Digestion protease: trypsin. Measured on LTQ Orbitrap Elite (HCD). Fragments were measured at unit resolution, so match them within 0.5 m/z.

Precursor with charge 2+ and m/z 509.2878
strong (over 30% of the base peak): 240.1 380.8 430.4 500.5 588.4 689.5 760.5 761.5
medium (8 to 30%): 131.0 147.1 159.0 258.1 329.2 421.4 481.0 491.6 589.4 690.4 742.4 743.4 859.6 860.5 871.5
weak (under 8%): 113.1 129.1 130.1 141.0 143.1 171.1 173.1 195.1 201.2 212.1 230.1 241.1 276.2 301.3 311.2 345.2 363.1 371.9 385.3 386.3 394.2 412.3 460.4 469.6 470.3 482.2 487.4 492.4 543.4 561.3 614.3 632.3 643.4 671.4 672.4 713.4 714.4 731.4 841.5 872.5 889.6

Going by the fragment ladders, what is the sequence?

For precursor m/z 509.2878 and charge 2+: neutral mass 1016.561 Da.

y ladder as read from the C-terminus, with water plus a proton (19.018) as the base:
y1 147.1: +128.1 = K/Q
y2 276.2: +129.1 = E
y ion 588.4: +312.2 = tentatively R + R
y ion 689.5: +101.1 = T
y ion 760.5: +71.0 = A
y ion 859.6: +99.1 = V
Interval from the last y ion to the full peptide (MH+): 158.0 = possibly A + S, or G + T

b ladder, read from the N-terminal end, beginning with a proton (1.007):
b2 159.0: +158.0 = possibly A + S, or G + T
b3 258.1: +99.1 = V
b4 329.2: +71.1 = A
b ion 643.4: +314.2 = possibly K/Q + W
b ion 742.4: +99.0 = V
b ion 871.5: +129.1 = E
The last b ion falls 128.1 short of MH+ minus water, which corresponds to K/Q

The complement of y 588.4 lies 213.2 from b 643.4: possibly G + R, or N + V

Partial sequence: <158.0>VAT<213.2>VE(K/Q).

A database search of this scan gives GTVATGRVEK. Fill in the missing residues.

GT accounts for the 158.0 gap (calc. 158.069).
GR accounts for the 213.2 gap (calc. 213.123).
Calculated mass 1016.561 Da; observed 1016.561 Da.

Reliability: 0.99
Ions assigned:
| m/z | ion |
|---|---|
| 129.1 | y1-H2O |
| 131.0 | a2 |
| 141.0 | b2-H2O |
| 147.1 | y1 |
| 159.0 | b2 |
| 230.1 | a3 |
| 240.1 | b3-H2O |
| 258.1 | b3 |
| 276.2 | y2 |
| 311.2 | b4-H2O |
| 329.2 | b4 |
| 345.2 | y6^2 |
| 380.8 | y7^2 |
| 412.3 | b5-H2O |
| 421.4 | y8-H2O^2 |
| 430.4 | y8^2 |
| 481.0 | y9^2 |
| 500.5 | parent-H2O^2 |
| 588.4 | y5 |
| 589.4 | y5+i |
| 643.4 | b7 |
| 671.4 | y6-H2O |
| 689.5 | y6 |
| 690.4 | y6+i |
| 742.4 | b8 |
| 760.5 | y7 |
| 761.5 | y7+i |
| 841.5 | y8-H2O |
| 859.6 | y8 |
| 860.5 | y8+i |
| 871.5 | b9 |
| 872.5 | b9+i |